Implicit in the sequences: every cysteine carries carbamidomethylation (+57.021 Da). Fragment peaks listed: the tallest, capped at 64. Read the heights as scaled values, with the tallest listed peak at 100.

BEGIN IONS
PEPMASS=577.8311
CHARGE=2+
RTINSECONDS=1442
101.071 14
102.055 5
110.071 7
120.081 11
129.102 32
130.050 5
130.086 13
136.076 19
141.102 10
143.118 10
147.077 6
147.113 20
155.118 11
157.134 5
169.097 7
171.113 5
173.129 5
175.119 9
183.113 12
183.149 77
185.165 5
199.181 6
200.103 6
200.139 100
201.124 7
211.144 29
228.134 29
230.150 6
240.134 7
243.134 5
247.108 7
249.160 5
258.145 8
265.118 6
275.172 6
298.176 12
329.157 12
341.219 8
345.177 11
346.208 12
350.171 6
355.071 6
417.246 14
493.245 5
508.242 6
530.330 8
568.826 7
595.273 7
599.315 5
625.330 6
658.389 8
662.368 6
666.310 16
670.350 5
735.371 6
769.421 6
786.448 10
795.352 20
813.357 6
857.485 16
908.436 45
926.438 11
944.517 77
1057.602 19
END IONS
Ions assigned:
147.113: y1
275.172: y2
346.208: y3
417.246: y4
530.330: y5
658.389: y6
786.448: y7
857.485: y8
944.517: y9
1057.602: y10
211.144: b2
298.176: b3
625.330: b6
129.102: y1-H2O
130.086: y1-NH3
258.145: y2-NH3
769.421: y7-NH3
183.149: a2
568.826: p-H2O^2
101.071: immonium Q
Top candidate: PLSAQQLAAQK [almost certain, 99%]
Elemental formula: C50H87N15O16
Theoretical neutral mass: 1153.6455 Da
Cleavages seen: 10 of 10
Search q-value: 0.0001
Precursor neutral mass: 1153.648 Da
Order taken from the database: none

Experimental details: The proteins underwent trypsin digestion. The peptide ions were fragmented by HCD; the mass spectrometer was Orbitrap Exploris 480.